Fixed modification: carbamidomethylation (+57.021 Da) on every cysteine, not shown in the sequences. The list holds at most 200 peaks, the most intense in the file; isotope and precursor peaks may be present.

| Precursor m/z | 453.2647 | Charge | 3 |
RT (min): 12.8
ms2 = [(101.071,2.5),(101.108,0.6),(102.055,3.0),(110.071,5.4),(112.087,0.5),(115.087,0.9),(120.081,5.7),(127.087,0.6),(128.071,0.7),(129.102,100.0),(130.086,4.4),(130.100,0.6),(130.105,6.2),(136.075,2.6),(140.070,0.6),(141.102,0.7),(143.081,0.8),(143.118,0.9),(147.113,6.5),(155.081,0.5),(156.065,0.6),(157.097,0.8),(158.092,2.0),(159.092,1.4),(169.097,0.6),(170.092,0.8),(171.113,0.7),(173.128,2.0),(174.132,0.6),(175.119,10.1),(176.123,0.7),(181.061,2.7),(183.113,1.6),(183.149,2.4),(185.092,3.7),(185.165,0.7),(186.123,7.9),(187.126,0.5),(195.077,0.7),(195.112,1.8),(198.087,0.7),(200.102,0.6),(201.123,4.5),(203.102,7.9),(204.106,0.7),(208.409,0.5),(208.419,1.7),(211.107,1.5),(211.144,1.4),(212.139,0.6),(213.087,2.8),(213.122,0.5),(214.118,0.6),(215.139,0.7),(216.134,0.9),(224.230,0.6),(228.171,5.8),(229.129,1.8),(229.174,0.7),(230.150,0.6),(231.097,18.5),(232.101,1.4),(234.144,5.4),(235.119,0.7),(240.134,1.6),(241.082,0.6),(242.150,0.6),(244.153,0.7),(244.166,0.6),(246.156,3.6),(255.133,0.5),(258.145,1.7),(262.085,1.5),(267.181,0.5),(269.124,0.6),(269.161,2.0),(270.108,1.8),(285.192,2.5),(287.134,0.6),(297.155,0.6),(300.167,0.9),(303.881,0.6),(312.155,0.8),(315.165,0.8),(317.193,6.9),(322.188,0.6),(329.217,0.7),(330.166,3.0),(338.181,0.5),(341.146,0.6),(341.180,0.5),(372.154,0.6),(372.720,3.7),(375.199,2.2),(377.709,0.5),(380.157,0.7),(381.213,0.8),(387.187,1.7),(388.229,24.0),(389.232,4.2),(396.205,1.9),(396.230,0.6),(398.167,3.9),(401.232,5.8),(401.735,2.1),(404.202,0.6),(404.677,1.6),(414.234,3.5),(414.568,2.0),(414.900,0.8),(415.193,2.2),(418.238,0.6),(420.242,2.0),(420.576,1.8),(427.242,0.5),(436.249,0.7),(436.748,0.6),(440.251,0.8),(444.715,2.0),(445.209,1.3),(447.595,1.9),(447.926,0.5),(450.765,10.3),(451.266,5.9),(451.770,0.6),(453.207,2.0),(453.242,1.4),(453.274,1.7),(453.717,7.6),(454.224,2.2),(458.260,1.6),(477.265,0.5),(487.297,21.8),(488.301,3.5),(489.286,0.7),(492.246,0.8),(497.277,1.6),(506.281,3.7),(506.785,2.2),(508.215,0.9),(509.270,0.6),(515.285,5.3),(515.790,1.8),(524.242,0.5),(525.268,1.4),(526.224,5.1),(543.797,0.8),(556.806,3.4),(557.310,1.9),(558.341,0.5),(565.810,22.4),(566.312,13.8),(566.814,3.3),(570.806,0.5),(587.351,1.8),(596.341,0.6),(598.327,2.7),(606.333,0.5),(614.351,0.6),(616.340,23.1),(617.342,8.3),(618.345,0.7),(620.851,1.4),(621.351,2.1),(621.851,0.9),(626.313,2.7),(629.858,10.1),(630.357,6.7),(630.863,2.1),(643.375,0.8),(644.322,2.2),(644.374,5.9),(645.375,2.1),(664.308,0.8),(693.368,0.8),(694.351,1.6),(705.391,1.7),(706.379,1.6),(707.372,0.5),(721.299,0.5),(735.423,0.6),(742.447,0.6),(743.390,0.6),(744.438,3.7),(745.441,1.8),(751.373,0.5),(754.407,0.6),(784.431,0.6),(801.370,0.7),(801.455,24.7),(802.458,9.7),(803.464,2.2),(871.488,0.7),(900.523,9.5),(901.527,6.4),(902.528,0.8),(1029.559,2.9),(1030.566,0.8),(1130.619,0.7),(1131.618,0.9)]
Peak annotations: 175.12 = y1, 246.16 = y2, 317.19 = y3, 388.23 = y4, 487.30 = y5, 244.15 = y5^2, 616.34 = y6, 744.44 = y7, 372.72 = y7^2, 801.46 = y8, 401.23 = y8^2, 900.52 = y9, 450.77 = y9^2, 1029.56 = y10, 515.29 = y10^2, 1130.62 = y11, 565.81 = y11^2, 629.86 = y12^2, 420.24 = y12^3, 228.17 = b2, 329.22 = b3, 458.26 = b4, 614.35 = b6, 742.45 = b7, 871.49 = b8, 436.25 = b8^2, 158.09 = y1-17, 229.13 = y2-17, 300.17 = y3-17, 598.33 = y6-18, 784.43 = y8-17, 506.28 = y10-18^2, 556.81 = y11-18^2, 620.85 = y12-18^2, 621.35 = y12-17^2, 211.14 = b2-17, 440.25 = b4-18, 596.34 = b6-18, 427.24 = b8-18^2, 477.27 = b9-17^2, 115.09 = internal AA-28, 129.10 = internal VG-28, 143.08 = internal AA, 143.12 = internal VA-28, 157.10 = internal VG, 171.11 = internal VA, 186.12 = internal GK, 203.10 = internal TE-28, 212.14 = internal KT-18, 213.09 = internal TE-18, 214.12 = internal AAA, 230.15 = internal KT, 231.10 = internal TE, 240.13 = internal KE-18, 242.15 = internal VAA, 258.15 = internal KE, 285.19 = internal VGK, 297.16 = internal GKE-18, 312.16 = internal TEV-18, 315.17 = internal GKE, 330.17 = internal TEV, 387.19 = internal TEVG, 414.23 = internal EVGK, 101.11 = Imm-K, 102.06 = Imm-E, 112.09 = Imm-R-17, 130.11 = internal VG-28 isotope, 176.12 = y1 isotope, 187.13 = internal GK isotope, 204.11 = internal TE-28 isotope, 229.17 = b2 isotope, 232.10 = internal TE isotope, 389.23 = y4 isotope, 401.74 = y8^2 isotope, 420.58 = y12^3 isotope, 436.75 = b8^2 isotope, 451.27 = y9^2 isotope, 451.77 = y9^2 2nd isotope, 488.30 = y5 isotope, 506.79 = y10-18^2 isotope, 515.79 = y10^2 isotope, 557.31 = y11-18^2 isotope, 566.31 = y11^2 isotope, 566.81 = y11^2 2nd isotope, 617.34 = y6 isotope, 618.35 = y6 2nd isotope, 621.85 = y12-17^2 isotope, 630.36 = y12^2 isotope, 630.86 = y12^2 2nd isotope, 745.44 = y7 isotope, 802.46 = y8 isotope, 803.46 = y8 2nd isotope, 901.53 = y9 isotope, 902.53 = y9 2nd isotope, 1030.57 = y10 isotope, 1131.62 = y11 isotope
Peptide call: VKTEVGKEVAAAR [99%]
Modifications: none
Elemental formula: C58H104N18O19
Calculated mass: 1356.7725 Da
Error: -0.2 ppm
Bond coverage: 12 of 12
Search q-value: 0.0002
Protein: DCC-interacting protein 13-beta (APPL2, Q8NEU8)
Residues: 159-171
Species: Homo sapiens
Stretches of unproven order: none

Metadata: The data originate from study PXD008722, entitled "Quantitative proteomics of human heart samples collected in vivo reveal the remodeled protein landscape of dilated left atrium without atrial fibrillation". The sample was obtained from Homo sapiens. Sample details: material: right atrium biopsy; clinical group: mitral valve regurgitation; fraction: 9. Digestion enzyme: trypsin. MS2 spectra: HCD, acquired on Q Exactive.